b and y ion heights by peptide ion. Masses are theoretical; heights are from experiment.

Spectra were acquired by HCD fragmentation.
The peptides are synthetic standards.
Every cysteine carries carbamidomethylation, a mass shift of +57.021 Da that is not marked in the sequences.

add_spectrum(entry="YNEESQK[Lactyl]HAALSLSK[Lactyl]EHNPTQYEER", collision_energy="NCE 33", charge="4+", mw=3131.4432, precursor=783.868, peakList=[(175.12, 19.7, "y1+"), (278.11, 40.0, "b2+"), (304.16, 21.7, "y2+"), (407.16, 9.3, "b3+"), (433.20, 3.3, "y3+"), (461.72, 2.3, "y7++"), (580.25, 2.7, "b9++"), (587.27, 16.8, "y9++"), (596.27, 12.0, "y4+"), (651.79, 2.1, "y10++"), (724.33, 6.8, "y5+"), (728.02, 6.5, "y18+++"), (751.85, 4.3, "y11++"), (794.73, 8.6, "y19+++"), (795.36, 21.5, "y12++"), (825.37, 5.4, "y6+"), (837.41, 4.6, "y20+++"), (851.91, 9.9, "y13++"), (866.42, 19.8, "y21+++"), (895.42, 27.8, "y14++"), (909.44, 13.7, "y22+++"), (922.43, 100.0, "y7+"), (951.96, 18.9, "y15++"), (952.45, 47.0, "y23+++"), (987.48, 26.2, "y16++"), (990.47, 22.0, "y24+++"), (1023.00, 34.0, "y17++"), (1036.47, 43.3, "y8+"), (1091.53, 31.6, "y18++"), (1173.53, 22.4, "y9+"), (1191.59, 6.8, "y19++"), (1299.13, 2.6, "y21++"), (1302.57, 13.8, "y10+"), (1589.72, 3.4, "y12+")])

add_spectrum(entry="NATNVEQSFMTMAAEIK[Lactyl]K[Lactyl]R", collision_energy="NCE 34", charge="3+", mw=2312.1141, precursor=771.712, peakList=[(175.12, 67.1, "y1+"), (186.09, 25.0, "b2+"), (287.14, 10.1, "b3+"), (344.72, 5.7, "y4++"), (375.24, 24.4, "y2+"), (401.18, 4.5, "b4+"), (500.25, 15.2, "b5+"), (575.35, 57.2, "y3+"), (688.44, 64.6, "y4+"), (757.35, 7.5, "b7+"), (817.48, 57.1, "y5+"), (888.51, 100.0, "y6+"), (959.55, 97.2, "y7+"), (991.45, 11.0, "b9+"), (1090.59, 30.7, "y8+"), (1191.64, 34.5, "y9+"), (1322.68, 14.9, "y10+"), (1556.78, 5.2, "y12+")])

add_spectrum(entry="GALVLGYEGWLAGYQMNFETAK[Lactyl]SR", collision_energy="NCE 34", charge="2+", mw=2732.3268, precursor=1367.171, peakList=[(175.12, 72.1, "y1+"), (242.15, 100.0, "b3+"), (262.15, 40.3, "y2+"), (634.35, 92.2, "y5+"), (1574.73, 65.8, "y13+")])

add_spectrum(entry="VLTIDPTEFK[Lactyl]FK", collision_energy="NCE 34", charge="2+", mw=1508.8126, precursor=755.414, peakList=[(147.11, 7.1, "y1+"), (213.16, 45.9, "b2+"), (294.18, 8.9, "y2+"), (314.21, 28.5, "b3+"), (484.76, 11.5, "y7++"), (494.30, 18.9, "y3+"), (542.32, 2.1, "b5+"), (641.37, 19.6, "y4+"), (770.41, 8.5, "y5+"), (871.46, 9.0, "y6+"), (968.51, 100.0, "y7+"), (1083.54, 50.8, "y8+"), (1196.62, 15.4, "y9+"), (1297.67, 23.4, "y10+")])

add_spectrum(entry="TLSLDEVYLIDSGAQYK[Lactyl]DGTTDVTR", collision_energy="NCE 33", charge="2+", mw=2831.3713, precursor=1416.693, peakList=[(175.12, 18.0, "y1+"), (215.14, 17.9, "b2+"), (276.17, 18.9, "y2+"), (302.17, 6.7, "b3+"), (375.24, 50.2, "y3+"), (490.26, 8.4, "y4+"), (530.28, 11.2, "b5+"), (659.32, 9.2, "b6+"), (692.36, 8.0, "y6+"), (749.38, 100.0, "y7+"), (864.41, 19.0, "y8+"), (1034.54, 8.0, "b9+"), (1064.52, 28.3, "y9+"), (1227.59, 27.5, "y10+"), (1426.68, 8.5, "y12+"), (1483.70, 21.8, "y13+"), (1570.73, 42.2, "y14+"), (1685.76, 49.3, "y15+"), (1798.85, 29.5, "y16+"), (1911.93, 11.3, "y17+")])

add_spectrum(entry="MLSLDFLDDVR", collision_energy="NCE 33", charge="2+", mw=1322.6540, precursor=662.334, peakList=[(175.12, 11.6, "y1+"), (245.13, 25.9, "b2+"), (274.19, 58.5, "y2+"), (332.16, 15.6, "b3+"), (389.21, 12.7, "y3+"), (445.25, 0.4, "b4+"), (504.24, 9.4, "y4+"), (560.27, 1.0, "b5+"), (617.33, 15.9, "y5+"), (707.34, 0.5, "b6+"), (764.39, 40.3, "y6+"), (879.42, 53.4, "y7+"), (992.50, 23.3, "y8+"), (1079.54, 100.0, "y9+"), (1192.62, 11.2, "y10+")])

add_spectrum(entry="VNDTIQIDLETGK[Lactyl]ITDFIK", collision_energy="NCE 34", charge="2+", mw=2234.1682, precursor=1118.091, peakList=[(147.11, 23.4, "y1+"), (214.12, 40.1, "b2+"), (260.20, 17.1, "y2+"), (329.15, 53.1, "b3+"), (407.27, 29.1, "y3+"), (430.19, 70.7, "b4+"), (522.29, 25.0, "y4+"), (543.28, 23.2, "b5+"), (623.34, 74.7, "y5+"), (671.34, 19.9, "b6+"), (736.42, 35.3, "y6+"), (784.42, 7.2, "b7+"), (899.45, 5.2, "b8+"), (936.54, 12.6, "y7+"), (993.56, 48.6, "y8+"), (1094.61, 64.8, "y9+"), (1223.65, 41.3, "y10+"), (1336.74, 39.6, "y11+"), (1451.76, 100.0, "y12+"), (1564.85, 59.5, "y13+"), (1692.91, 35.4, "y14+"), (1805.99, 6.0, "y15+")])

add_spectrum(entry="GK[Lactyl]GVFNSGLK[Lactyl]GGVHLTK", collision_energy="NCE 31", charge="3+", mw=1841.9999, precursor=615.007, peakList=[(147.11, 18.5, "y1+"), (248.16, 32.8, "y2+"), (249.66, 1.2, "y4++"), (258.14, 71.1, "b2+"), (299.19, 1.5, "y5++"), (315.17, 48.3, "b3+"), (327.70, 0.6, "y6++"), (338.18, 0.7, "b6++"), (356.21, 9.6, "y7++"), (361.24, 18.4, "y3+"), (381.69, 1.3, "b7++"), (410.20, 2.1, "b8++"), (414.23, 13.3, "b4+"), (456.27, 22.1, "y8++"), (498.30, 27.1, "y4+"), (512.81, 6.5, "y9++"), (541.32, 6.9, "y10++"), (561.30, 7.9, "b5+"), (566.80, 1.3, "b10++"), (584.84, 12.4, "y11++"), (595.31, 1.8, "b11++"), (597.37, 1.7, "y5+"), (641.86, 14.8, "y12++"), (654.39, 17.4, "y6+"), (675.35, 3.6, "b6+"), (711.41, 100.0, "y7+"), (715.39, 34.4, "y13++"), (741.89, 1.4, "b14++"), (762.38, 3.9, "b7+"), (764.93, 3.0, "y14++"), (793.44, 31.6, "y15++"), (819.40, 7.0, "b8+"), (911.53, 62.5, "y8+"), (1024.61, 11.7, "y9+"), (1081.64, 24.4, "y10+"), (1132.60, 0.4, "b10+"), (1168.67, 20.1, "y11+"), (1246.64, 0.4, "b12+"), (1282.71, 8.4, "y12+"), (1345.71, 0.1, "b13+"), (1429.78, 1.8, "y13+")])

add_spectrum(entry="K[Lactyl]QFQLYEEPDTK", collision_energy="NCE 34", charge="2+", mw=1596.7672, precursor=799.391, peakList=[(147.11, 10.3, "y1+"), (248.16, 50.4, "y2+"), (329.18, 69.3, "b2+"), (363.19, 6.2, "y3+"), (460.24, 100.0, "y4+"), (476.25, 24.8, "b3+"), (589.28, 18.7, "y5+"), (604.31, 7.1, "b4+"), (635.30, 1.7, "y10++"), (699.33, 1.1, "y11++"), (717.39, 3.4, "b5+"), (718.33, 19.8, "y6+"), (881.39, 37.4, "y7+"), (994.47, 28.9, "y8+"), (1009.50, 1.6, "b7+"), (1122.53, 12.8, "y9+"), (1269.60, 43.3, "y10+"), (1397.66, 3.8, "y11+")])

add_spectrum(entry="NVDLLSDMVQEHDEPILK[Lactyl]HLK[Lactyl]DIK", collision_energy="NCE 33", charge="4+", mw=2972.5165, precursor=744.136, peakList=[(147.11, 39.7, "y1+"), (214.12, 100.0, "b2+"), (260.20, 91.0, "y2+"), (329.15, 94.5, "b3+"), (375.22, 18.3, "y3+"), (413.25, 12.9, "y6++"), (442.23, 23.9, "b4+"), (513.30, 7.0, "y7++"), (555.31, 5.6, "b5+"), (569.85, 12.6, "y8++"), (575.34, 32.7, "y4+"), (674.91, 14.6, "y10++"), (688.42, 30.5, "y5+"), (696.04, 4.7, "y16+++"), (739.43, 4.7, "y11++"), (739.72, 7.3, "y17+++"), (778.07, 9.1, "y18+++"), (796.95, 9.6, "y12++"), (807.08, 25.0, "y19+++"), (825.48, 61.8, "y6+"), (844.77, 16.8, "y20+++"), (865.48, 28.1, "y13++"), (930.00, 14.2, "y14++"), (994.03, 26.0, "y15++"), (1025.60, 37.2, "y7+"), (1043.56, 28.4, "y16++"), (1109.08, 22.8, "y17++"), (1138.68, 33.8, "y8+"), (1166.60, 21.2, "y18++"), (1210.11, 84.7, "y19++"), (1251.77, 3.1, "y9+"), (1266.65, 25.2, "y20++"), (1348.82, 39.8, "y10+"), (1477.86, 14.6, "y11+"), (1592.89, 9.6, "y12+"), (1729.95, 8.2, "y13+")])